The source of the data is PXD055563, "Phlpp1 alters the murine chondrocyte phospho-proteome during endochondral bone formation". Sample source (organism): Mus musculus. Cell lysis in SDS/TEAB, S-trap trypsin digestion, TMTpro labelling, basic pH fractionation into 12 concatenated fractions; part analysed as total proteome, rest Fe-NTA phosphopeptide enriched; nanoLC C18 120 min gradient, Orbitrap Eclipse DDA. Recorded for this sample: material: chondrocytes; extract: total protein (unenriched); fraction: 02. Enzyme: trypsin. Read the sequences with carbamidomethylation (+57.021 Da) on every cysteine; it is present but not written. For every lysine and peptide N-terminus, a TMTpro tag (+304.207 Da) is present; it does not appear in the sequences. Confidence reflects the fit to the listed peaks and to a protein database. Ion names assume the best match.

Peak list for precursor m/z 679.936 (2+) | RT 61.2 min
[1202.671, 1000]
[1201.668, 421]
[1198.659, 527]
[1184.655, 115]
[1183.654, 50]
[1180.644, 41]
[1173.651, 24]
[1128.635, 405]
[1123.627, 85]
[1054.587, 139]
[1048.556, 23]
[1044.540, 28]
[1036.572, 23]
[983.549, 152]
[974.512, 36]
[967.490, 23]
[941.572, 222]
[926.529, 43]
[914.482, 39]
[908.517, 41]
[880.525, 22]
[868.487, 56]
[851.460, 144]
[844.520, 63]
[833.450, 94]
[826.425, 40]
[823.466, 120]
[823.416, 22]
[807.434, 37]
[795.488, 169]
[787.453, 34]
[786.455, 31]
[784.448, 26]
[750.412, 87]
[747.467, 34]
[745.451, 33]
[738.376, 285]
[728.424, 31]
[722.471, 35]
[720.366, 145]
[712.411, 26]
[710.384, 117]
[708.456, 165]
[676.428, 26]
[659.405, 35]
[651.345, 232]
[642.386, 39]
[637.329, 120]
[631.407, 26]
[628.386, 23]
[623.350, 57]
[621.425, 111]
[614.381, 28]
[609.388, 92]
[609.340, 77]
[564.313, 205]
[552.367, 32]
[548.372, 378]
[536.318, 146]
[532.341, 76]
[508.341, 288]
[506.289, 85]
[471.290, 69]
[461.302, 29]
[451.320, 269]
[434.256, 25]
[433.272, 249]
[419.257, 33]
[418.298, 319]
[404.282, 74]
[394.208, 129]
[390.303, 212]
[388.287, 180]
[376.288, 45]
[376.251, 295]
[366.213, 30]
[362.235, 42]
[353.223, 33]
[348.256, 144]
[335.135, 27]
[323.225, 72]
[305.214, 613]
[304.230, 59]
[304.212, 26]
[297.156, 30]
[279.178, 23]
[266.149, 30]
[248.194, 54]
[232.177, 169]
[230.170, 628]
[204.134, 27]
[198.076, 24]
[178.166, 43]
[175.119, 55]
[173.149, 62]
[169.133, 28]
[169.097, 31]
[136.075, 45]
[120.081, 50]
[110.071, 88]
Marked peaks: intact tag (305.214); a1 (390.303); b1 (418.298); y1 (451.320); y6(2+) (471.290); y2 (548.372); y3-NH3 (659.405); y3 (676.428); y4 (747.467); y5 (844.520); y6 (941.572)
Assignment: LPPAQPK, probable, 90%
Modified residues: only the fixed ones; Elemental formula: C51[13C]14H109N11[15N]4O15; Explained intensity: 19%; Order taken from the database: none
Looks chimeric with: AGMSSLKG [z=2] - b2 (433.272); y2 (508.341); b3 (564.313); y3 (621.425); b4 (651.345); y4 (708.456); b5 (738.376); y5 (795.488); b6 (851.460); y6 (926.529); y7 (983.549)